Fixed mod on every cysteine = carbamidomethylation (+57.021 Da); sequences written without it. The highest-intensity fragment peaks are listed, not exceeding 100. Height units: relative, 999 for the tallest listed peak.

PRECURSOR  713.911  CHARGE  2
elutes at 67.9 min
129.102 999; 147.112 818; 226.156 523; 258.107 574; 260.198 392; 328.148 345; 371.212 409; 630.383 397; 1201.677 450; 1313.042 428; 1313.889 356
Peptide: KPTELEVLQEIK
P(correct): 90%
Molecular formula: C64H111N15O21 | Theoretical neutral mass: 1425.8079 Da | Protein match: Large-conductance mechanosensitive channel (mscL, A0A0H2ZMT3) | Protein positions: 108-119 | Organism: Streptococcus pneumoniae
Ion assignments: 129.102 y1-H2O, 147.112 y1, 226.156 b2, 258.107 QE internal, 260.198 y2, 328.148 PTE internal, 630.383 y5, 1201.677 y10

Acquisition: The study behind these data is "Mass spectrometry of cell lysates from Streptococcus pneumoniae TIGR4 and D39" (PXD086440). The study covers Streptococcus pneumoniae TIGR4 and Streptococcus pneumoniae D39. Sample conditions: strain: D39; genotype: wild type; material: cell lysate; extract: size-exclusion fractions 4-5, >10 kDa, SDS-PAGE band. enzyme=trypsin. What were the spectra measured on? Q Exactive HF.